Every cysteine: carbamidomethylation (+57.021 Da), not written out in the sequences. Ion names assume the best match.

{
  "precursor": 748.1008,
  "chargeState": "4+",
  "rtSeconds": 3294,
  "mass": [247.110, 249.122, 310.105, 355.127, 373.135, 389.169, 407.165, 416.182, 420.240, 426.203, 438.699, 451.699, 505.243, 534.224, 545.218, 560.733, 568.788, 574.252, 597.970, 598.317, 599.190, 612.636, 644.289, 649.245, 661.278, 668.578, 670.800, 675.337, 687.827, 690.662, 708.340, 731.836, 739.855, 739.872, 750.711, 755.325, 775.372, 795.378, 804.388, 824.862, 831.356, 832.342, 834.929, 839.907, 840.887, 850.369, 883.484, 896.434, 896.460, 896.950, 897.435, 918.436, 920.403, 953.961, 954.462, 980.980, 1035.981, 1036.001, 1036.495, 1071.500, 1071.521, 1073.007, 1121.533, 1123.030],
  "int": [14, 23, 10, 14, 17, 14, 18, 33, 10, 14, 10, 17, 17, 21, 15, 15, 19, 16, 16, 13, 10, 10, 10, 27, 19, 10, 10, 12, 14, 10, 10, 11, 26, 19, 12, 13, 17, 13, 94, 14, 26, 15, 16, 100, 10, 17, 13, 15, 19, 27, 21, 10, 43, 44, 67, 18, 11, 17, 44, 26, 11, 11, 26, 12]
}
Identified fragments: 883.484 -> y(7), 739.855 -> y(12)^2, 804.388 -> y(13)^2 +E, 839.907 -> y(14)^2 +A, 896.434 -> y(15)^2 +L, 597.970 -> y(15)^3, 953.961 -> y(16)^2 +D, 690.662 -> y(17)^3 +Y, 1121.533 -> y(19)^2 +TA, 534.224 -> b(4), 649.245 -> b(5) +D, 920.403 -> b(8) +VTA, 687.827 -> y(11)-17^2, 795.378 -> y(13)-18^2, 831.356 -> b(7)-18, 832.342 -> b(7)-17, 249.122 -> a(2), 355.127 -> EQD-18 internal, 373.135 -> EQD internal, 416.182 -> AESQ internal, 954.462 -> y(16)^2 13C
Proposed sequence: FEEQDVTAYDLAESQQHDHVCQVLK
How sure: 90%
Runners-up: nothing close
Molecular formula: C128H193N35O46S
Explained intensity: 50%
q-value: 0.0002

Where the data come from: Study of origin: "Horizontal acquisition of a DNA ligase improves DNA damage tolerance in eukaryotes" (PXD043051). Organism: Adineta vaga. Sample conditions: material: whole animal soluble protein extract. Peptides were generated by digestion with trypsin. Instrument of acquisition: timsTOF Pro.